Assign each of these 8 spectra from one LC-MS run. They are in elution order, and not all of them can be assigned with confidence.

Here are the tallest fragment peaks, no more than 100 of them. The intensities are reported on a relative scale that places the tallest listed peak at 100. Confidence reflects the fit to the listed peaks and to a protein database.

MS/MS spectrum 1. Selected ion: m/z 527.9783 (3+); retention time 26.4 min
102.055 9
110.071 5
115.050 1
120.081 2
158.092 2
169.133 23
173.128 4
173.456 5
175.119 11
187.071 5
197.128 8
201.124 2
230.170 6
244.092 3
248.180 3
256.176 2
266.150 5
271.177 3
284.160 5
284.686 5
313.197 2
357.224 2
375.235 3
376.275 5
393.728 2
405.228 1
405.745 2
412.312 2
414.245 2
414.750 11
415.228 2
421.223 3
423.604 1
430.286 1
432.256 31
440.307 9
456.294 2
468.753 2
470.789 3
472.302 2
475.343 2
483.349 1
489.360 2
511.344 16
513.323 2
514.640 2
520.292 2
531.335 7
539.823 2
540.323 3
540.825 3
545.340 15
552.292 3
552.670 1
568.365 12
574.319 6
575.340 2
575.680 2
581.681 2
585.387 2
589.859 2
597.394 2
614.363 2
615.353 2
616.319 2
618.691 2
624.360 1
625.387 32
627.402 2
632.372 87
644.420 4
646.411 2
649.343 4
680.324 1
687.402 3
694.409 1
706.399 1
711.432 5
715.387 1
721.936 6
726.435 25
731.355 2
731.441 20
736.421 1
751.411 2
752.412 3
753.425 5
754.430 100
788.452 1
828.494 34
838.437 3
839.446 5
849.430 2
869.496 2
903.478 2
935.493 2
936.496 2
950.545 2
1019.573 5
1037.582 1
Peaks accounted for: 175.119 y1, 375.235 y3, 432.256 y4, 545.340 y5, 632.372 y6, 731.441 y7, 828.494 y8, 414.750 y8++, 440.307 b2, 511.344 b3, 568.365 b4, 625.387 b5, 754.430 b6, 950.545 b8, 1037.582 b9, 158.092 y1-NH3, 271.177 y2-NH3, 357.224 y3-H2O, 414.245 y4-H2O, 415.228 y4-NH3, 614.363 y6-H2O, 405.745 y8-H2O++, 736.421 b6-H2O, 1019.573 b9-H2O, 412.312 a2, 483.349 a3, 597.394 a5, 726.435 a6, 115.050 int(GG), 169.133 int(PV-CO), 173.128 int(SL-CO), 187.071 int(GE), 197.128 int(PV), 201.124 int(SL), 244.092 int(GGE), 266.150 int(PVS-H2O), 284.160 int(PVS), 102.055 E immonium, 230.170 whole tag
ID: [TMT6plex]-PLAGGEPVSLGSLR
Confidence: firm
Mods: a TMT 6/10/11-plex tag on the N-terminus; Molecular formula: C67[13C]4H121N18[15N]O21; Precursor error: +2.6 ppm; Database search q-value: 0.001; Protein: Glutathione peroxidase 1 (GPX1, P07203); Location: 23-36; Organism: Homo sapiens

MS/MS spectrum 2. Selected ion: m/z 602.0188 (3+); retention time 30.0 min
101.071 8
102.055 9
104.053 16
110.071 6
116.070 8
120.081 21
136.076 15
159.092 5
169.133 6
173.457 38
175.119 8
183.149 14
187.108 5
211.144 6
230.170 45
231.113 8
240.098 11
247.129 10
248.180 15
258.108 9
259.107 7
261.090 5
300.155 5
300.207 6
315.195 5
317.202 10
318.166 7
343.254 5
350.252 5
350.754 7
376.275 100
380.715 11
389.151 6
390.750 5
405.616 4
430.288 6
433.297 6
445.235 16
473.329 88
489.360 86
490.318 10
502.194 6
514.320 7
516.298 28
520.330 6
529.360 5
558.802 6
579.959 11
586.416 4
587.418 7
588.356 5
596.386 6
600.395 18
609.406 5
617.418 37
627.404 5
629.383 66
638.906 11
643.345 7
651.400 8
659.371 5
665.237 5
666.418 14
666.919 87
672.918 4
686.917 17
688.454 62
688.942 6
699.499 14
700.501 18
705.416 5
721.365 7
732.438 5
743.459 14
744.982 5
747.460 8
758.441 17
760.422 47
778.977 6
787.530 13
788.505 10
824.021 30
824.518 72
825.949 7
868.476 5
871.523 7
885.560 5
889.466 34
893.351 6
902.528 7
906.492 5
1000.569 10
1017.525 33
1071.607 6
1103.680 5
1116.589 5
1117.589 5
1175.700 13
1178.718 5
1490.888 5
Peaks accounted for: 376.275 y1, 489.360 y2, 617.418 y3, 688.454 y4, 787.530 y5, 317.202 b1, 516.298 b3, 629.383 b4, 760.422 b5, 889.466 b6, 1017.525 b7, 1116.589 b8, 600.395 y3-NH3, 902.528 precursor++, 389.151 int(MEQ), 101.071 Q immonium, 102.055 E immonium, 104.053 M immonium, 230.170 whole tag, 1117.589 b8 13C
ID: [TMT6plex]-SAQLMEQVAQLK[TMT6plex]
Confidence: firm
Mods: a TMT 6/10/11-plex tag on the N-terminus and a TMT 6/10/11-plex tag on K12; Molecular formula: C73[13C]8H140N18[15N]2O23S; Precursor error: +0.9 ppm; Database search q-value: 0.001; Protein: Dynactin subunit 1 (DCTN1, Q14203); Location: 1182-1193; Organism: Homo sapiens

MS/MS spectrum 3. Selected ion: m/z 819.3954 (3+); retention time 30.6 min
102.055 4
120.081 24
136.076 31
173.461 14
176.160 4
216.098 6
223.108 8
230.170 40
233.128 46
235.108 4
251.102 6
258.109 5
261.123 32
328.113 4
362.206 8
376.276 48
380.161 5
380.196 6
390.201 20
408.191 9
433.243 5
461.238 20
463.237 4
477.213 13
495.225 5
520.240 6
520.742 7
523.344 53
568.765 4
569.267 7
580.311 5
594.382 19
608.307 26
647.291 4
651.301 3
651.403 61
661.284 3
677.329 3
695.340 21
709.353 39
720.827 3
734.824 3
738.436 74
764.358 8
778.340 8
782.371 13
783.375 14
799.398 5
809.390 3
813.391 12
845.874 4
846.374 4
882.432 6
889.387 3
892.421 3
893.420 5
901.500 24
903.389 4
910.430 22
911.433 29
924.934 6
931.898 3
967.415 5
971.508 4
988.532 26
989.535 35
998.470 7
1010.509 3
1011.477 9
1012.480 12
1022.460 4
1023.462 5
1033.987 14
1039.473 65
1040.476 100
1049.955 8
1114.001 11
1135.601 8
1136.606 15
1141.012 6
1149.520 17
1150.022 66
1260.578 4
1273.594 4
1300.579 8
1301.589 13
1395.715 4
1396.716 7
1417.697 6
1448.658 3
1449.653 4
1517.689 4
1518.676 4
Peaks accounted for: no ion series assigned
ID: no confident match

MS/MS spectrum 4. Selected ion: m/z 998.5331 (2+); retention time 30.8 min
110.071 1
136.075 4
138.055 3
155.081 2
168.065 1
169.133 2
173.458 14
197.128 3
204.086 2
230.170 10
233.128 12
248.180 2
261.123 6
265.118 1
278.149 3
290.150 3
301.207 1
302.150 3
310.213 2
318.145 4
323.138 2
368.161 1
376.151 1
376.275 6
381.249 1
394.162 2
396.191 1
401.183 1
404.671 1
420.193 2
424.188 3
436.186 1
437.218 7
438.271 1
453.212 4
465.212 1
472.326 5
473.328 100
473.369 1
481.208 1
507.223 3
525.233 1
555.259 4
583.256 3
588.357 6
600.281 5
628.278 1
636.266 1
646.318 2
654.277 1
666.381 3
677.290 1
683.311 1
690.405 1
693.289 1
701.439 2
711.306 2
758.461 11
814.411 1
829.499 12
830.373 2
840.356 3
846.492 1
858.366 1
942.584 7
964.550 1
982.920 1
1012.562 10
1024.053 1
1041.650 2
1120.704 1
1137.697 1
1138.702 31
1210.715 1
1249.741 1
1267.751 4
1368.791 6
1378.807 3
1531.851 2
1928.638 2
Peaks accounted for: 376.275 y1, 473.328 y2, 588.357 y3, 701.439 y4, 758.461 y5, 829.499 y6, 942.584 y7, 1041.650 y8, 1138.702 y9, 1267.751 y10, 1368.791 y11, 1531.851 y12, 302.150 b3, 465.212 b4, 628.278 b5, 858.366 b7, 1249.741 y10-H2O, 840.356 b7-H2O, 437.218 a4, 600.281 a5, 830.373 a7, 155.081 int(GP), 169.133 int(PV-CO), 197.128 int(PV), 233.128 int(PY-CO), 261.123 int(PY), 265.118 int(YT), 310.213 int(PVI), 318.145 int(GPY), 376.151 int(YTE-H2O), 381.249 int(PVIA), 394.162 int(YTE), 424.188 int(PYY), 438.271 int(PVIAG), 481.208 int(GPYY), 525.233 int(PYYT), 654.277 int(PYYTE), 136.075 Y immonium, 230.170 whole tag
ID: FGPYYTEPVIAGLDPK[TMT6plex]
Confidence: firm
Mods: a TMT 6/10/11-plex tag on K16; Molecular formula: C93[13C]4H143N18[15N]O26; Precursor error: -2.0 ppm; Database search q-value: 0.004; Protein: Proteasome subunit beta type-3 (PSMB3, P49720); Location: 100-115; Organism: Homo sapiens

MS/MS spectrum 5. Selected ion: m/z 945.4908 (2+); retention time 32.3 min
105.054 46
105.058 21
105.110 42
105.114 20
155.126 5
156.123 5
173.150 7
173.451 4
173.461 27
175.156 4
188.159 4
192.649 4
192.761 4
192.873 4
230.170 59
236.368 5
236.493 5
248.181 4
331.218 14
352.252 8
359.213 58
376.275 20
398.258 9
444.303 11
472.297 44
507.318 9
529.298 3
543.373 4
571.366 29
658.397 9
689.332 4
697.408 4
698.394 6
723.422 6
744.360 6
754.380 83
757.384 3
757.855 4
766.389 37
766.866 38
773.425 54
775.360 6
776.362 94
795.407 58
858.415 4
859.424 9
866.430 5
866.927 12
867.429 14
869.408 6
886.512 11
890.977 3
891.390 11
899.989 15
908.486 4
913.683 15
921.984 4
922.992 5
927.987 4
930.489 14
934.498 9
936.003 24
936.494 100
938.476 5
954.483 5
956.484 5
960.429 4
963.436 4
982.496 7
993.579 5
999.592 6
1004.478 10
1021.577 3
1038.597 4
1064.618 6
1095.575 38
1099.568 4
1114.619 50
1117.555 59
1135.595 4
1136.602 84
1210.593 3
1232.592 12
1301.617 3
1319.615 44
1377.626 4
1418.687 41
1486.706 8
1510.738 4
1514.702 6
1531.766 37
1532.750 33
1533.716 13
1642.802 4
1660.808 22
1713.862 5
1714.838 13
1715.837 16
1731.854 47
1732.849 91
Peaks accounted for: 376.275 y1, 507.318 y2, 754.380 y4, 891.390 y5, 1004.478 y6, 1117.555 y7, 1232.592 y8, 1319.615 y9, 1418.687 y10, 1531.766 y11, 766.389 y11++, 359.213 b1, 472.297 b2, 571.366 b3, 658.397 b4, 773.425 b5, 886.512 b6, 999.592 b7, 1136.602 b8, 1514.702 b11, 1301.617 y9-H2O, 757.384 y11-H2O++, 331.218 a1, 444.303 a2, 543.373 a3, 1486.706 a11, 936.494 precursor-H2O++, 230.170 whole tag
ID: [TMT6plex]-EIVSDLIDSC[Carbamidomethyl]MK[TMT6plex] and a sodium ion in place of a proton (+21.982 Da), position not fixed by the fragments
Confidence: good
Protein: A-kinase anchor protein 4 (AKAP4, Q5JQC9); Location: 377-388; Organism: Homo sapiens

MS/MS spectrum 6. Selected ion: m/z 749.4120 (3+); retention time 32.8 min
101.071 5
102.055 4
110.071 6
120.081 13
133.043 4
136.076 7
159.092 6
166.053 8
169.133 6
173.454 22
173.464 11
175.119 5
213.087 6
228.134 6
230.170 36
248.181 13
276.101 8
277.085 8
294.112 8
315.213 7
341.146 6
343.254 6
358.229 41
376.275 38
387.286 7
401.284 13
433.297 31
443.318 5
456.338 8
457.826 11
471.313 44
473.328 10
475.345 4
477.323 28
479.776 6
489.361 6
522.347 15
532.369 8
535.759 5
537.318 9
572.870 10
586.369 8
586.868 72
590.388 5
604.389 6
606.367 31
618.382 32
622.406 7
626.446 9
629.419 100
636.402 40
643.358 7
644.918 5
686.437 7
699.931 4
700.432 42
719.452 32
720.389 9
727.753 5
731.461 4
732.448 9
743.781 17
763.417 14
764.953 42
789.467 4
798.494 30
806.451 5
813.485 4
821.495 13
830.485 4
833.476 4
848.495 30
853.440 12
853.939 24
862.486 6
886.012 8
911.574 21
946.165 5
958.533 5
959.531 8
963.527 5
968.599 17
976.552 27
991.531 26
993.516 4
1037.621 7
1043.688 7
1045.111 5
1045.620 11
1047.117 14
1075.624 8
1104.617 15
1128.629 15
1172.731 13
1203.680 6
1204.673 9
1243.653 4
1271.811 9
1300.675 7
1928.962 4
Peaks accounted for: 376.275 y1, 433.297 y2, 532.369 y3, 629.419 y4, 315.213 y4++, 343.254 b1, 456.338 b2, 626.446 b4, 798.494 b6, 911.574 b7, 968.599 b8, 1128.629 b9, 1243.653 b10, 1300.675 b11, 228.134 int(GLG), 133.043 C(cam) immonium, 230.170 whole tag
ID: [TMT6plex]-ILGLGDLGC[Carbamidomethyl]N[Deamidated]GM[Oxidation]GIPVGK[TMT6plex]
Confidence: firm
Mods: a TMT 6/10/11-plex tag on the N-terminus, carbamidomethylation on C9, deamidation on N10, oxidation on M12 and a TMT 6/10/11-plex tag on K18; Molecular formula: C92[13C]8H170N22[15N]2O29S2; Precursor error: -3.3 ppm; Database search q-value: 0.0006; Protein: NADP-dependent malic enzyme (ME1, P48163); Location: 156-173; Organism: Homo sapiens

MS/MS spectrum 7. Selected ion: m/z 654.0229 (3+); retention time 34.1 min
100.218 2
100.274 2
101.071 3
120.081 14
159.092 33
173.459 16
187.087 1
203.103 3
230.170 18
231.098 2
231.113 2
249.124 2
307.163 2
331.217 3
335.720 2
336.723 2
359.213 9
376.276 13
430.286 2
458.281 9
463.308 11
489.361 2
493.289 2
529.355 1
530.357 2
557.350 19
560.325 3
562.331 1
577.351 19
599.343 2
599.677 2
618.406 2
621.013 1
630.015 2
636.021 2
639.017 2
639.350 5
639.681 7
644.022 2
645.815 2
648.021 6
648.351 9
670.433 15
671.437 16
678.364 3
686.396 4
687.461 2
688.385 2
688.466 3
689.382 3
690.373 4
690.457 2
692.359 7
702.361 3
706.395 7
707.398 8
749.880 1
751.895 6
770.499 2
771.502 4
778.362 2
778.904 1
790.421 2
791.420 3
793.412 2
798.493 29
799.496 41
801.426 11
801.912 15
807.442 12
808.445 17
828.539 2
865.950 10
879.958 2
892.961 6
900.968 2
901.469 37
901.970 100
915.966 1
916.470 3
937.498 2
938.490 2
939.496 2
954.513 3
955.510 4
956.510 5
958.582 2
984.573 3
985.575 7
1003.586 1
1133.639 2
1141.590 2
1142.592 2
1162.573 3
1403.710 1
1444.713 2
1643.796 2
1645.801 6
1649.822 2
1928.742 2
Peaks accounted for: no ion series assigned
ID: not identified

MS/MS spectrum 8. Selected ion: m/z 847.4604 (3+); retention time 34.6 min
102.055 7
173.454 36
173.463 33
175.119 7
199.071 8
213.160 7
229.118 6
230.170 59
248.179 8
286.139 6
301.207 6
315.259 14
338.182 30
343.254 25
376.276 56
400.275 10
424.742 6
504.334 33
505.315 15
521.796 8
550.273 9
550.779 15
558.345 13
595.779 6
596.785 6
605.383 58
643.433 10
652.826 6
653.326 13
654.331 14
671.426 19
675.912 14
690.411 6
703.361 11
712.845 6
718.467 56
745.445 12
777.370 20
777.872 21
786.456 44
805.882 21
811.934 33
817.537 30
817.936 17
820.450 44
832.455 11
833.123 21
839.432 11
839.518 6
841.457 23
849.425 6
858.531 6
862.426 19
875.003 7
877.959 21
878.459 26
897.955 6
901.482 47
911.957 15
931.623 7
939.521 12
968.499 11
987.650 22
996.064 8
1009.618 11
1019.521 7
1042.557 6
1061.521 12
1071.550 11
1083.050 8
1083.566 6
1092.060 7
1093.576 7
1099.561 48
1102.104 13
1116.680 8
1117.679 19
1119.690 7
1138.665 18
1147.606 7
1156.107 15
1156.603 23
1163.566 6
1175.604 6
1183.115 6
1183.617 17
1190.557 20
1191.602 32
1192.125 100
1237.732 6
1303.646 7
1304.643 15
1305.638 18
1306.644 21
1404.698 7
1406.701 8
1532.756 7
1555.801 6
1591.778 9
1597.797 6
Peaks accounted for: 376.276 y1, 504.334 y2, 605.383 y3, 718.467 y4, 817.537 y5, 987.650 y7, 1138.665 y8, 1237.732 y9, 675.912 y10++, 820.450 y12++, 877.959 y13++, 1099.561 y18++, 343.254 b1, 400.275 b2, 558.345 b4, 671.426 b5, 786.456 b6, 901.482 b7, 1061.521 b8, 1190.557 b9, 1303.646 b10, 811.934 y12-NH3++, 315.259 a1, 643.433 a5, 841.457 precursor-H2O+++, 102.055 E immonium, 230.170 whole tag, 878.459 y13++ 13C
ID: [TMT6plex]-LGGTIDDC[Carbamidomethyl]ELVEGLVLTQK[TMT6plex], carrying a sodium ion in place of a proton (+21.982 Da) at an undetermined site
Confidence: good
Protein: T-complex protein 1 subunit delta (CCT4, P50991); Location: 214-232; Organism: Homo sapiens

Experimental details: Source organism: Homo sapiens. Sample conditions: material: sperm from semen; clinical group: normal. Protein digestion was performed with trypsin. Fragmentation was carried out by HCD, with Orbitrap Fusion as the instrument.